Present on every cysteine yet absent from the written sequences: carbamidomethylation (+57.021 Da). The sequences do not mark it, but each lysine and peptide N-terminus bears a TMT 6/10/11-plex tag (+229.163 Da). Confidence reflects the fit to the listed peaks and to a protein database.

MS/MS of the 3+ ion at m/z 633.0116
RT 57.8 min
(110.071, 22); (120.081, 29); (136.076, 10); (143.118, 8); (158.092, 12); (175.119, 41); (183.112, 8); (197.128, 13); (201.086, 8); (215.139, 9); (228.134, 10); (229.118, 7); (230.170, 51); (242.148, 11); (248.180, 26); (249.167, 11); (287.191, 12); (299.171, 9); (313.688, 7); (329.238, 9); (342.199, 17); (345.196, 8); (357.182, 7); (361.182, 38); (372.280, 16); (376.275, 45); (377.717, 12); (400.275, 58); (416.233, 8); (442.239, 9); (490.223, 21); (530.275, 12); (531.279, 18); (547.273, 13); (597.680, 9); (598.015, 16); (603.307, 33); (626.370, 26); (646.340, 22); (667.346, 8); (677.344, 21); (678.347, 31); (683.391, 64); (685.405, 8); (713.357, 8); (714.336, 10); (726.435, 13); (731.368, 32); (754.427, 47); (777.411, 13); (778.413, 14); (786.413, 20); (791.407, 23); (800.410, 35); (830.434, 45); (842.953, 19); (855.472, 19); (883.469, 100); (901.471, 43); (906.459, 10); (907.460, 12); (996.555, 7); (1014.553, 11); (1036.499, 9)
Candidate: GLPEGAEIAVQLEGER
Posterior probability: 99%
Next best: none close
PTMs: only the fixed ones
Chemical formula: C79[13C]4H138N21[15N]O28
Theoretical neutral mass: 1896.0155 Da
Precursor error: -1.4 ppm
Share of listed intensity explained: 57%
Bonds covered: 13 of 15
Neutral mass: 1896.013 Da
Order not shown by the fragments: P3-E4, G14-E15
Matched peaks: 175.119 -> y1+, 361.182 -> y3+, 490.223 -> y4+, 603.307 -> y5+, 731.368 -> y6+, 830.434 -> y7+, 901.471 -> y8+, 1014.553 -> y9+, 287.191 -> b1+, 400.275 -> b2+, 626.370 -> b4+, 683.391 -> b5+, 754.427 -> b6+, 883.469 -> b7+, 996.555 -> b8+, 158.092 -> y1-NH3+, 713.357 -> y6-H2O+, 714.336 -> y6-NH3+, 357.182 -> y6-H2O++, 372.280 -> a2+, 726.435 -> a6+, 855.472 -> a7+, 201.086 -> internal AE, 228.134 -> internal VQ, 242.148 -> internal QL, 299.171 -> internal AVQ, 230.170 -> whole tag

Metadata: Enzyme used for proteolysis: trypsin.